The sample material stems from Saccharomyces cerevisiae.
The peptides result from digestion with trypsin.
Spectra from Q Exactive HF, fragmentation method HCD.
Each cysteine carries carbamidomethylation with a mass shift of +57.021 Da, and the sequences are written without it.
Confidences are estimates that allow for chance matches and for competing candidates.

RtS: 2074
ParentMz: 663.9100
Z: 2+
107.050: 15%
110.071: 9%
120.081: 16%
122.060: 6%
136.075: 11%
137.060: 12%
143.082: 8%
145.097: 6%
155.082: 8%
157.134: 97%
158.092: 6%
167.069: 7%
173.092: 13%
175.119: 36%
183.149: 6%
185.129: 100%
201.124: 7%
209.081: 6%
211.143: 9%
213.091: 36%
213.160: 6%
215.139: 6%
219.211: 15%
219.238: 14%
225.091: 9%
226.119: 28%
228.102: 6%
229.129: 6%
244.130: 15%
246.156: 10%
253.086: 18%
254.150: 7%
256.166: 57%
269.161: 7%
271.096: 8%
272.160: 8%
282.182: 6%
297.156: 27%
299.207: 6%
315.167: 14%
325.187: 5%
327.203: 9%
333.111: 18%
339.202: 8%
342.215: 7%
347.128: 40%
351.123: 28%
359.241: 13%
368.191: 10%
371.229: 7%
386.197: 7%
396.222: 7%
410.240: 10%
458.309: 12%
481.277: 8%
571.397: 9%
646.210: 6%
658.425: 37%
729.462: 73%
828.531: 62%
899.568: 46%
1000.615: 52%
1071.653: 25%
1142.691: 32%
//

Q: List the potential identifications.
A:
- AIAATAVASLVLAR: 0.99

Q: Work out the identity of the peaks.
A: 143.08 int. AA | 145.10 int. AT-CO | 155.08 int. AT-H2O | 157.13 a2 | 158.09 y1-NH3 | 173.09 int. AT | 175.12 y1 | 185.13 b2 | 201.12 int. SL | 213.16 int. LV | 226.12 int. AAT-H2O | 229.13 y2-NH3 | 244.13 int. AAT | 246.16 y2 | 254.15 int. TAV-H2O | 256.17 b3 | 272.16 int. TAV | 299.21 a4 | 315.17 int. AATA | 327.20 b4 | 342.22 y3-NH3 | 359.24 y3 | 371.23 int. VASL | 410.24 b5-H2O | 458.31 y4 | 481.28 b6-H2O | 571.40 y5 | 658.43 y6 | 729.46 y7 | 828.53 y8 | 899.57 y9 | 1000.62 y10 | 1071.65 y11 | 1142.69 y12

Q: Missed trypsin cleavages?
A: Missed sites: 0.

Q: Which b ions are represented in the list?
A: b2, b3 and b4.

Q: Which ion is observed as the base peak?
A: m/z: 185.129 | Ion: b2 | Description: the first 2 residues (AI), charge 1+

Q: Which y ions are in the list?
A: y1, y2, y3, y4, y5, y6, y7, y8, y9, y10, y11 and y12.